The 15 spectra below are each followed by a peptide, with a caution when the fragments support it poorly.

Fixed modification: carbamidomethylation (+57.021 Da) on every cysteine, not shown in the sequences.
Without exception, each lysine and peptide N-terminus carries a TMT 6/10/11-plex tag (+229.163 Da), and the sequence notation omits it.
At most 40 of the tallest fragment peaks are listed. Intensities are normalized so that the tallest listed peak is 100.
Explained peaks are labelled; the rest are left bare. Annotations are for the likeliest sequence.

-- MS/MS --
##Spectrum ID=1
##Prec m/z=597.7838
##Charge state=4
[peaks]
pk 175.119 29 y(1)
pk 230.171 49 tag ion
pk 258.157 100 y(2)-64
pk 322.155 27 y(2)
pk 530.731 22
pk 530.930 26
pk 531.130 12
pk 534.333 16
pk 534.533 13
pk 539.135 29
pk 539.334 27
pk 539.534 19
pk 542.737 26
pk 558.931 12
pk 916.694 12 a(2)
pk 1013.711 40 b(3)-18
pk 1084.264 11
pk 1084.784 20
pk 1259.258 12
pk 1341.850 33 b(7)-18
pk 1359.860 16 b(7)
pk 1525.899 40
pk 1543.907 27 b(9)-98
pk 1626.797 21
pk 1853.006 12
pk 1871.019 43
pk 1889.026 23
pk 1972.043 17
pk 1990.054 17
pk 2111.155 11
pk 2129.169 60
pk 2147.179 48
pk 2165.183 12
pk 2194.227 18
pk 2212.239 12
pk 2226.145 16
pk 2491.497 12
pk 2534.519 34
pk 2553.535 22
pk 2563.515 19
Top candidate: KKSVGGDS(+79.97)DT(+79.97)EDM(+15.99)R
Certainty: toss-up, 55%
Runners-up: KKS(+79.97)VGGDSDT(+79.97)EDM(+15.99)R (long shot, 20%); KKS(+79.97)VGGDS(+79.97)DTEDM(+15.99)R (long shot, 15%)
The site of the modification is ambiguous.

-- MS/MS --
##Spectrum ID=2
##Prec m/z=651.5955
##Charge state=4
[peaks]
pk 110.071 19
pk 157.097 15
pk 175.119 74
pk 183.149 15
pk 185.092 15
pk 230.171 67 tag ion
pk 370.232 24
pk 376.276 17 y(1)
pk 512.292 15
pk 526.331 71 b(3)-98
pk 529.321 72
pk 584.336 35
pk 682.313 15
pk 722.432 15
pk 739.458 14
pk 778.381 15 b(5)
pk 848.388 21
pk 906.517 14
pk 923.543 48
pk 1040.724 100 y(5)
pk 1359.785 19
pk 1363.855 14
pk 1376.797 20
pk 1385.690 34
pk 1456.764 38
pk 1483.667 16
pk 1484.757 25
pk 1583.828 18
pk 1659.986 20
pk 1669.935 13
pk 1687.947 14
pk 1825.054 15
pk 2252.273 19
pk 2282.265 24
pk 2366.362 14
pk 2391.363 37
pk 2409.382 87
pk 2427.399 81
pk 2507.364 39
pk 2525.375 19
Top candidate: RAS(+79.97)PGLSM(+15.99)PSSS(+79.97)PPIKK
Certainty: toss-up, 40%
Runners-up: RAS(+79.97)PGLS(+79.97)M(+15.99)PSSSPPIKK (long shot, 25%); RAS(+79.97)PGLSM(+15.99)PS(+79.97)SSPPIKK (long shot, 10%); RAS(+79.97)PGLSM(+15.99)PSS(+79.97)SPPIKK (long shot, 10%); other (long shot, 15%)
The site of the modification is ambiguous.

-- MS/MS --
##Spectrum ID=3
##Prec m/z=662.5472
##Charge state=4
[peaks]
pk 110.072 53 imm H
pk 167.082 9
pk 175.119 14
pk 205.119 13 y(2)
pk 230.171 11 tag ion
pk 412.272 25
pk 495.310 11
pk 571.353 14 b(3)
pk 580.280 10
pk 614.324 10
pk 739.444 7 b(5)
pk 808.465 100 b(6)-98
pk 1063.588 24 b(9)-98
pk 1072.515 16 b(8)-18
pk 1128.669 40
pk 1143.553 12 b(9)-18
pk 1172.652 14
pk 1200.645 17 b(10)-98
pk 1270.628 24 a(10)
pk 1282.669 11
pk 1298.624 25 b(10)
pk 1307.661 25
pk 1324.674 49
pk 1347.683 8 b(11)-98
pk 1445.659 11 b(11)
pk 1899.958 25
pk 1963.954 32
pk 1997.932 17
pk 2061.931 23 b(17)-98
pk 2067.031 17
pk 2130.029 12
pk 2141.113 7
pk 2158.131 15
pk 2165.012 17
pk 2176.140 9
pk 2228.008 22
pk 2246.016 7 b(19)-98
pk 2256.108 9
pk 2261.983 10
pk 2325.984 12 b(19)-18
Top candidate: RGQPAS(+79.97)PSAHM(+15.99)VSHSHS(+79.97)PSVVS
Certainty: toss-up, 50%
Runners-up: RGQPAS(+79.97)PSAHM(+15.99)VS(+79.97)HSHSPSVVS (long shot, 15%); RGQPAS(+79.97)PSAHM(+15.99)VSHS(+79.97)HSPSVVS (long shot, 15%); RGQPAS(+79.97)PSAHM(+15.99)VSHSHSPS(+79.97)VVS (long shot, 5%)
The site of the modification is ambiguous.

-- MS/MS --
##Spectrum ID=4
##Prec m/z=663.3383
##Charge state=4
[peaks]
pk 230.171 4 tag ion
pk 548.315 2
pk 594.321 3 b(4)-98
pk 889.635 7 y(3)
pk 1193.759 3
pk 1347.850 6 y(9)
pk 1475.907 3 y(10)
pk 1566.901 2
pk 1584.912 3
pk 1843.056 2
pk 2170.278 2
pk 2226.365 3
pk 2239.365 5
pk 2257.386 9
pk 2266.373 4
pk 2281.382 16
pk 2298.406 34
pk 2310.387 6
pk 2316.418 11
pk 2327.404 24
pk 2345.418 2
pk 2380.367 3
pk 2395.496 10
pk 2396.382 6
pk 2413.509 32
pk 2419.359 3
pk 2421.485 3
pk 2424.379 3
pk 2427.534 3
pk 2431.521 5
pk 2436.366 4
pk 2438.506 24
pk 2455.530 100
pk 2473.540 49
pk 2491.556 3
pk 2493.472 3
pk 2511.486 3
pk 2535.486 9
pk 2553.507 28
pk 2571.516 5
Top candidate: AS(+79.97)SHS(+79.97)SQTQGGGSVTKKR
Certainty: long shot, 10%
Runners-up: ASSHS(+79.97)S(+79.97)QTQGGGSVTKKR (long shot, 10%); ASS(+79.97)HS(+79.97)SQTQGGGSVTKKR (long shot, 10%); AS(+79.97)SHSS(+79.97)QTQGGGSVTKKR (long shot, 5%); other (likely, 65%)
The site of the modification is ambiguous.

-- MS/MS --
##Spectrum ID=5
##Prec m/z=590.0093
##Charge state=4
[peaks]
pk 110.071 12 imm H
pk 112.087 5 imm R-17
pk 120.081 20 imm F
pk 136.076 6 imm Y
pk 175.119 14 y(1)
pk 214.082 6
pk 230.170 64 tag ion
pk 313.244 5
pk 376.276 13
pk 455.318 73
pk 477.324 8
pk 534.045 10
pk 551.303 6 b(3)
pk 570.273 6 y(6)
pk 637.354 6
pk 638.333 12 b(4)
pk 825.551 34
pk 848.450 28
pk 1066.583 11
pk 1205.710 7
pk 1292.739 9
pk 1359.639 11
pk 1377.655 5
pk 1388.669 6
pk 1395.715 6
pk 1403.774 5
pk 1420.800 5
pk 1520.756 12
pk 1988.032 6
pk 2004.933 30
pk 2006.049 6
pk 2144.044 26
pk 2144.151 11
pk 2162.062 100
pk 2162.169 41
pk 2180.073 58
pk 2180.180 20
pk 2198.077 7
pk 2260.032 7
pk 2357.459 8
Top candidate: AYSSFGGGRGS(+79.97)RGS(+79.97)AGGHGSR
Certainty: toss-up, 45%
Runners-up: AYSSFGGGRGSRGS(+79.97)AGGHGS(+79.97)R (long shot, 5%); other (toss-up, 50%)
The site of the modification is ambiguous.

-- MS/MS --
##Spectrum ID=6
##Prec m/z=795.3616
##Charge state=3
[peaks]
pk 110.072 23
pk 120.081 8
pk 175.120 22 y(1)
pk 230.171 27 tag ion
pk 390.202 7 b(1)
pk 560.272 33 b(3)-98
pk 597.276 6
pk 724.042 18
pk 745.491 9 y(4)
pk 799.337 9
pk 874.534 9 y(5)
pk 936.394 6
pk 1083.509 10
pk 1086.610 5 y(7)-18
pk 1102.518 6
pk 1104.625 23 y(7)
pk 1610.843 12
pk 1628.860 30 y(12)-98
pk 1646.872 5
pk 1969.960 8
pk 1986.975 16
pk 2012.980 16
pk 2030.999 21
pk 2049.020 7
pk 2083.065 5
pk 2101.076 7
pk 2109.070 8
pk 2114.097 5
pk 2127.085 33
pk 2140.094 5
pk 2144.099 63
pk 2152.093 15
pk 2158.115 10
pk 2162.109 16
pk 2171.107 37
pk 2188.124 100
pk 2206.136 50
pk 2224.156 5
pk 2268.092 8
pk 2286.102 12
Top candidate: CTS(+79.97)PRS(+79.97)SDTEENVKR
Certainty: long shot, 30%
Runners-up: CTS(+79.97)PRSS(+79.97)DTEENVKR (long shot, 25%); CTS(+79.97)PRSSDT(+79.97)EENVKR (long shot, 25%); other (long shot, 20%)
The site of the modification is ambiguous.

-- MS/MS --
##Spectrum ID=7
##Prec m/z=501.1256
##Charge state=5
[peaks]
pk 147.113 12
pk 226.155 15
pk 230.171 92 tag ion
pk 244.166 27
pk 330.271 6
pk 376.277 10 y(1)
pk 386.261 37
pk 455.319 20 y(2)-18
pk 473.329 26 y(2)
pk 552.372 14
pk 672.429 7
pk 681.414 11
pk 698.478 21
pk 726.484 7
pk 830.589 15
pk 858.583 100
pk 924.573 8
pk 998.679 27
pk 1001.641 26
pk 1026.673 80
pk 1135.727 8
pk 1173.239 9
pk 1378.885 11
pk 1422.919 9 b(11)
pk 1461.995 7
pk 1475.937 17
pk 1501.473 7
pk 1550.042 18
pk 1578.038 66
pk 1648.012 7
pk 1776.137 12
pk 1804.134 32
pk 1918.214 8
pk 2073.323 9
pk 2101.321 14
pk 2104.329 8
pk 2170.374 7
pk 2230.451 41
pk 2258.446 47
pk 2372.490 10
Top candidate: LLILLLGSWALFFRRPK
Certainty: toss-up, 60%
Runners-up: other (toss-up, 40%)

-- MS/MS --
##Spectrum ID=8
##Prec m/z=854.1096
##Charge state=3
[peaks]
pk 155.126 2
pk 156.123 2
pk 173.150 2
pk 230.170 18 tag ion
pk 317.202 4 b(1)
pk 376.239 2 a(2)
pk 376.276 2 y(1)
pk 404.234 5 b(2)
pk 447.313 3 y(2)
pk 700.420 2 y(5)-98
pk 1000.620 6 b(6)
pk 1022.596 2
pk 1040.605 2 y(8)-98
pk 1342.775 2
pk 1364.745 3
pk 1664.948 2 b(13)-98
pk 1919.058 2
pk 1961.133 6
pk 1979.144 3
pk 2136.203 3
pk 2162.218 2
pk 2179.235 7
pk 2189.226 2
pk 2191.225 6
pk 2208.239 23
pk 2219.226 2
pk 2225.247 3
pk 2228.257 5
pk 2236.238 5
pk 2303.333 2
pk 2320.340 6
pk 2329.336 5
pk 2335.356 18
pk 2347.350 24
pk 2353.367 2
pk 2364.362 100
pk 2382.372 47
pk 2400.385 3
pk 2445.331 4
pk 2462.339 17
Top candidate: SSPAAKPGST(+79.97)PSRPS(+79.97)SAK
Certainty: long shot, 25%
Runners-up: SSPAAKPGST(+79.97)PSRPSS(+79.97)AK (long shot, 20%); SSPAAKPGS(+79.97)TPSRPS(+79.97)SAK (long shot, 10%); SSPAAKPGS(+79.97)TPSRPSS(+79.97)AK (long shot, 10%); other (long shot, 35%)
The site of the modification is ambiguous.

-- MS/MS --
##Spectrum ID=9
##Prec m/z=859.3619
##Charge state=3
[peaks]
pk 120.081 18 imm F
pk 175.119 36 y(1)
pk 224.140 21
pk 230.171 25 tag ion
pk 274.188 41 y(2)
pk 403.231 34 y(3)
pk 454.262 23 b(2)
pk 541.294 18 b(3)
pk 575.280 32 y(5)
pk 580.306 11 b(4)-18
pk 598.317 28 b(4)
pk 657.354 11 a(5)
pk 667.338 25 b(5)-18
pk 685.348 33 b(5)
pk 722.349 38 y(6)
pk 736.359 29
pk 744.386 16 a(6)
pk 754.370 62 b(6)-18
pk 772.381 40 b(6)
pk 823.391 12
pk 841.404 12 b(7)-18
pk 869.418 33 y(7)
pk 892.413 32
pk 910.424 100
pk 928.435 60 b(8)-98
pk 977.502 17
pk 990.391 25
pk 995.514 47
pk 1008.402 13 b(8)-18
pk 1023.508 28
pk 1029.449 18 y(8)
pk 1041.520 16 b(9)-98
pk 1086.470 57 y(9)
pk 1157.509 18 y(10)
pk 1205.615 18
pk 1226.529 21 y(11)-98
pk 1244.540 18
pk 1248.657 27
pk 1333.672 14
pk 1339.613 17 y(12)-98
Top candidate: SHSGSSSS(+79.97)LLS(+79.97)AGCFFGDEVR
Certainty: likely, 65%
Runners-up: SHSGSSS(+79.97)SLLS(+79.97)AGCFFGDEVR (long shot, 20%); SHSGSS(+79.97)SSLLS(+79.97)AGCFFGDEVR (long shot, 15%)
The site of the modification is ambiguous.

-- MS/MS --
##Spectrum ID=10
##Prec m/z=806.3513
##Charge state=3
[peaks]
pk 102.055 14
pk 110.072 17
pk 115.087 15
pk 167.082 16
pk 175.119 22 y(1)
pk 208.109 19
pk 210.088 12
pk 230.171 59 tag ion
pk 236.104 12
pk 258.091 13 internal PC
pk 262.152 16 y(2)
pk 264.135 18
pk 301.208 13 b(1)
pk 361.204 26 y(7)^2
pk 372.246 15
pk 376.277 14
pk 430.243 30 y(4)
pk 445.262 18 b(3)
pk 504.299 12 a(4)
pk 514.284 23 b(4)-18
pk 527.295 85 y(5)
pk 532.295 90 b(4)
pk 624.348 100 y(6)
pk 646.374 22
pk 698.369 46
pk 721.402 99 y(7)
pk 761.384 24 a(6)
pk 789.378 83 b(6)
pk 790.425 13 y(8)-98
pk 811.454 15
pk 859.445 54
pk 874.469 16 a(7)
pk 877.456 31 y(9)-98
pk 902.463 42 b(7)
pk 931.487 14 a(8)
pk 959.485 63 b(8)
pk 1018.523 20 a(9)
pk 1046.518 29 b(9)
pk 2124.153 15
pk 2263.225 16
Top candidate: AGSSPCLGSSS(+79.97)AASS(+79.97)PPPPASR
Certainty: toss-up, 55%
Runners-up: AGSSPCLGSS(+79.97)SAASS(+79.97)PPPPASR (long shot, 35%)
The site of the modification is ambiguous.

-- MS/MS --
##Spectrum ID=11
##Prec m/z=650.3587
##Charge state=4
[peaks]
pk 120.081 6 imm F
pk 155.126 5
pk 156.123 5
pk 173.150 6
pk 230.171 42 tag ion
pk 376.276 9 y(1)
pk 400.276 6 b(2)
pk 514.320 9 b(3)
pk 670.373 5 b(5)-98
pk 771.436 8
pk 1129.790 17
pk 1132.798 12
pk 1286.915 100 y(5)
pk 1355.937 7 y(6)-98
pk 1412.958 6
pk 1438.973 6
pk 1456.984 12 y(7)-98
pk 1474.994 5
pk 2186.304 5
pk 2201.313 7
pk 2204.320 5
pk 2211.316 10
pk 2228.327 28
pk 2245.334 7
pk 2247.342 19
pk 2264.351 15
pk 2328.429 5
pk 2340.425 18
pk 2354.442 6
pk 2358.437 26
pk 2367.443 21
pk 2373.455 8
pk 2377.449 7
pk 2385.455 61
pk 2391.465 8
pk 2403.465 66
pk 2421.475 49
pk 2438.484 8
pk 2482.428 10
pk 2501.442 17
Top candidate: GLNS(+79.97)SFETS(+79.97)PKKVK
Certainty: toss-up, 50%
Runners-up: GLNSS(+79.97)FETS(+79.97)PKKVK (toss-up, 45%)
The site of the modification is ambiguous.

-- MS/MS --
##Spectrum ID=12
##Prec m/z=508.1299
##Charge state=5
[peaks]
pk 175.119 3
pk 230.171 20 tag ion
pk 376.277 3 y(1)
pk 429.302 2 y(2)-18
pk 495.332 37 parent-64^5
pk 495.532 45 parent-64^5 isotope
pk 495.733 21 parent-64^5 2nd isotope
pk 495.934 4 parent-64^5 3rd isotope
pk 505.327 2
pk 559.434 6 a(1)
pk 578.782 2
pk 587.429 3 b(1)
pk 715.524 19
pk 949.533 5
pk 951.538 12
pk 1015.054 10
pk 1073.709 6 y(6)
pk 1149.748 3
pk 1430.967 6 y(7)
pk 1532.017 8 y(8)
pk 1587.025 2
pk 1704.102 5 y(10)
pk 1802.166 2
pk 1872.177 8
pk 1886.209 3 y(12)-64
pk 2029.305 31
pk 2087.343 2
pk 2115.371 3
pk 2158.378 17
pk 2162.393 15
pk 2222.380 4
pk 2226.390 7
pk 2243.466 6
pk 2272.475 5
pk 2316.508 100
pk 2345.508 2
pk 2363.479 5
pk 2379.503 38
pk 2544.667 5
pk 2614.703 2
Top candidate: KM(+15.99)VATTKPKATAK
Certainty: very likely, 90%
Runners-up: n/a

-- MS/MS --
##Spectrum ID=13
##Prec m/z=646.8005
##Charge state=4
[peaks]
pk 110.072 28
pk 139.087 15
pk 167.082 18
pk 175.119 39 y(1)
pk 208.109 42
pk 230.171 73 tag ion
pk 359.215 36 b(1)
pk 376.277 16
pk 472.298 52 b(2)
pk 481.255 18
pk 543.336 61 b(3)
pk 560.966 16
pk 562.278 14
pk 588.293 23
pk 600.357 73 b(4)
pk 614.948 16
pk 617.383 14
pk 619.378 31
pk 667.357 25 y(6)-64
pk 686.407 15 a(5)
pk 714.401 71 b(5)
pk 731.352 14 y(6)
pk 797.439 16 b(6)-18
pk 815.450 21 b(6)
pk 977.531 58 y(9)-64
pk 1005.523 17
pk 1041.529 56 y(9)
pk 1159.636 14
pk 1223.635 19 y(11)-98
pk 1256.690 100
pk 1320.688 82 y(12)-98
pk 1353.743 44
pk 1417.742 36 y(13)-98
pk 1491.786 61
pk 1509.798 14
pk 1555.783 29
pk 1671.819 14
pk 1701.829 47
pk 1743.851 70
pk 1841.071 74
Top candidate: ELAGNTSS(+79.97)PPLS(+79.97)PGRPSPM(+15.99)QR
Certainty: very likely, 90%
Runners-up: ELAGNTS(+79.97)SPPLS(+79.97)PGRPSPM(+15.99)QR (long shot, 5%)
The site of the modification is ambiguous.

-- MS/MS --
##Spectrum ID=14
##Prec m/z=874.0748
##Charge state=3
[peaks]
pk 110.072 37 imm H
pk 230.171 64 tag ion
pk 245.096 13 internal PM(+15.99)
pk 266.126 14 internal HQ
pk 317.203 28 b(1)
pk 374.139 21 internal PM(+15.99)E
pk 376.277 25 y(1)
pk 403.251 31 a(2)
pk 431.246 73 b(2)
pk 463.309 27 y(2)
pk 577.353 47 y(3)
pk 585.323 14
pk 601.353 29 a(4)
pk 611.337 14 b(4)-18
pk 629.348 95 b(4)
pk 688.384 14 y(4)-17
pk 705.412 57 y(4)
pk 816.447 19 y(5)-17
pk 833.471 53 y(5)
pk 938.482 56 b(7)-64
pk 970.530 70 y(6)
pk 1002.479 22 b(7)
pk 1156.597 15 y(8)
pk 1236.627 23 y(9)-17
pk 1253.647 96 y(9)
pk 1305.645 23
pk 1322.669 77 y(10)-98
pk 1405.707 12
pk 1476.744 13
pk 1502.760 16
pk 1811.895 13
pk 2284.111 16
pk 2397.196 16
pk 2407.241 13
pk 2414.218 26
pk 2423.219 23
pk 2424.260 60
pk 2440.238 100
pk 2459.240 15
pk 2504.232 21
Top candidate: SNPTPM(+15.99)EPTS(+79.97)PGEHQQNSK
Certainty: very likely, 90%
Runners-up: SNPTPM(+15.99)EPT(+79.97)SPGEHQQNSK (long shot, 10%)
The site of the modification is ambiguous.

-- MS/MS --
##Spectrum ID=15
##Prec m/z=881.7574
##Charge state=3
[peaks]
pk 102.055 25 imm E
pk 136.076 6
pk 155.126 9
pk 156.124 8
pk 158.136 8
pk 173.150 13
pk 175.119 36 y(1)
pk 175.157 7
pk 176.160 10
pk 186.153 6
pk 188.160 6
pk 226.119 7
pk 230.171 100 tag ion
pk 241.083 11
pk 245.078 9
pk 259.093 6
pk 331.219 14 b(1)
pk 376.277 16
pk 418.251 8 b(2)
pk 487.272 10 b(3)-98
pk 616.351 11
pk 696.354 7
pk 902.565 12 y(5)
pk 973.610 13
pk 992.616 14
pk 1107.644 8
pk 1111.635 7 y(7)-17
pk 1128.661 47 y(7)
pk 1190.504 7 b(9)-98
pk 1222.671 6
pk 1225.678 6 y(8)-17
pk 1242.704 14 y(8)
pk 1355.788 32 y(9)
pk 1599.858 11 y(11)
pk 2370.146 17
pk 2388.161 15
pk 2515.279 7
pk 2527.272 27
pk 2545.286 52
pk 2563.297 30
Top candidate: TSS(+79.97)TNEDEDLNPEQKIER
Certainty: likely, 75%
Runners-up: TSST(+79.97)NEDEDLNPEQKIER (long shot, 20%)
The site of the modification is ambiguous.

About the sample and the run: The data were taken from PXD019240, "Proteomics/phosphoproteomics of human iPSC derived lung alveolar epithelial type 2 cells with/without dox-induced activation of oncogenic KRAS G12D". Sampled organism(s): Homo sapiens. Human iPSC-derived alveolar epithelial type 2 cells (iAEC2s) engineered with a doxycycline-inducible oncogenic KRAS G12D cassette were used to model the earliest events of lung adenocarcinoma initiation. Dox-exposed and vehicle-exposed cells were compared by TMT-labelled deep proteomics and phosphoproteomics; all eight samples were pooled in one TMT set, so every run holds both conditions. Proteins were subjected to digestion with trypsin. Analysis was carried out on Q Exactive HF-X. Note that fragments of known charge are reported as if singly charged.